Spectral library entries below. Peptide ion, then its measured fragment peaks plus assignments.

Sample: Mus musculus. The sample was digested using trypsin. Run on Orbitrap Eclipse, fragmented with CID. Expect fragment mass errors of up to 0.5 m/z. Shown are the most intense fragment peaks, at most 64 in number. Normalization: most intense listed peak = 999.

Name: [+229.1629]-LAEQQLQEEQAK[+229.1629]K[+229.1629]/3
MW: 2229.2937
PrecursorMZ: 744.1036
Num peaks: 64
230.19 110
343.31 87 b1
376.31 108 y1
414.23 70 b2
466.83 114 y4(2+)
506.11 56
522.51 55
531.51 265 y5(2+)
543.31 129 b3
596.20 115 y6(2+)
659.46 87
671.24 103 b4
679.79 56
686.00 57
696.09 76
699.40 82
700.35 58
705.13 71
711.01 93
712.03 394
716.30 120 y8(2+)
716.99 79
719.31 59
720.78 69
721.58 114
722.45 253
724.40 56
725.97 225
726.69 95
728.12 196
728.96 79
729.90 116
731.91 87
733.48 112 y2
735.06 245
738.37 76 parent-H2O(3+)
761.66 96
780.37 61 y9(2+)
781.05 76
799.45 139 b5
804.47 102 y3
835.76 73
844.62 128 y10(2+)
848.35 65
853.37 70
908.72 104
912.62 151 b6
928.22 310 b12(2+)
935.82 55
944.45 328 y12(2+)
945.08 183
1001.18 274
1028.34 177
1029.51 256
1036.92 999
1037.59 756
1038.46 884
1040.61 69 b7
1169.67 91 b8
1298.70 60 b9
1329.76 58
1330.72 87
1331.72 101
1332.84 68
ID confidence: 99%